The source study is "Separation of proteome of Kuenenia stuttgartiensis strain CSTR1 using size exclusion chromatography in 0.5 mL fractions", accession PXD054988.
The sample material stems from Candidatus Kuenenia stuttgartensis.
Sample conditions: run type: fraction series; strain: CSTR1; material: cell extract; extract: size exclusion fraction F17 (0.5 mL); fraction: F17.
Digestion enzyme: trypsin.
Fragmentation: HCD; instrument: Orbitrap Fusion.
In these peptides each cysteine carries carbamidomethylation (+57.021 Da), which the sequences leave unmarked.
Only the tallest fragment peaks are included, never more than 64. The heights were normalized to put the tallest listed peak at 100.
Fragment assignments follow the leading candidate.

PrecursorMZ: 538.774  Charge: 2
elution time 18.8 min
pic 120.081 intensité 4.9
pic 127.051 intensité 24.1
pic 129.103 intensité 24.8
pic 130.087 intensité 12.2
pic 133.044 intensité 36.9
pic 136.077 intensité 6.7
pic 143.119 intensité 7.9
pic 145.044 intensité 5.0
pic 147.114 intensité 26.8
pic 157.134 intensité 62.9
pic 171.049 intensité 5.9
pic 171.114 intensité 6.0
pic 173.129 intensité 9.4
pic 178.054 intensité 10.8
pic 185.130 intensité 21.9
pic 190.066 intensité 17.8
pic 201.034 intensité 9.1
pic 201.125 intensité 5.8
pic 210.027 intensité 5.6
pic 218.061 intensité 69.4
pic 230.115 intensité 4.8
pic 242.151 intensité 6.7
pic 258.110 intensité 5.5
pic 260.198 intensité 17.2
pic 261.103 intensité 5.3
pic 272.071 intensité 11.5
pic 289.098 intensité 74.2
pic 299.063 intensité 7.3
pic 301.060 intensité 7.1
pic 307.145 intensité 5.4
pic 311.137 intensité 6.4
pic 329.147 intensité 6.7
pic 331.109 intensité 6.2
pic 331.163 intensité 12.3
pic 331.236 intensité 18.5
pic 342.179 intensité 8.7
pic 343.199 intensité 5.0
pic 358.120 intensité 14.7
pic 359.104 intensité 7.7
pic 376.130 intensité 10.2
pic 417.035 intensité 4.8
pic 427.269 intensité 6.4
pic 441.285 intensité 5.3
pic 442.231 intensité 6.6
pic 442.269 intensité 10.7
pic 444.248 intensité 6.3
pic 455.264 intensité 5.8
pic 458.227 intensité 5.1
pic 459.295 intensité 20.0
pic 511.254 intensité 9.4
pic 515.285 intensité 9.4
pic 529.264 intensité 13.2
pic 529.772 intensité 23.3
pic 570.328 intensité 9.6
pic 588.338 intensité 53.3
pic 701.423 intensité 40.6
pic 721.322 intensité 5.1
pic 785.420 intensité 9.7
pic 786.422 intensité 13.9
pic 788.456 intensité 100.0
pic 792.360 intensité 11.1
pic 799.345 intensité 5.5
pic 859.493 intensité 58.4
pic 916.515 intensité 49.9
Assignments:
| m/z | ion |
|---|---|
| 147.114 | y1 |
| 260.198 | y2 |
| 331.236 | y3 |
| 459.295 | y4 |
| 588.338 | y5 |
| 701.423 | y6 |
| 788.456 | y7 |
| 859.493 | y8 |
| 916.515 | y9 |
| 218.061 | b2 |
| 289.098 | b3 |
| 376.130 | b4 |
| 129.103 | y1-18 |
| 130.087 | y1-17 |
| 441.285 | y4-18 |
| 442.269 | y4-17 |
| 570.328 | y5-18 |
| 358.120 | b4-18 |
| 799.345 | b8-18 |
| 133.044 | a1 |
| 190.066 | a2 |
| 261.103 | a3 |
| 529.772 | precursor-18(2+) |
| 157.134 | internal-AL-28 |
| 173.129 | internal-SI-28 |
| 185.130 | internal-AL |
| 201.125 | internal-SI |
| 230.115 | internal-EQ-28 |
| 258.110 | internal-EQ |
| 311.137 | internal-EQA-18 |
| 329.147 | internal-EQA |
| 442.231 | internal-IEQA |
| 458.227 | internal-SIEQ |
Interpretation: CGASIEQALK 0.99
Mods: only the fixed ones
Chemical formula: C44H77N13O16S
Theoretical neutral mass: 1075.5332 Da
Share of listed intensity explained: 76%
Bonds covered: 9 of 9
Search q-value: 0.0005
Protein's organism: Kuenenia stuttgartiensis
Neutral mass: 1075.533 Da
Order not shown by the fragments: none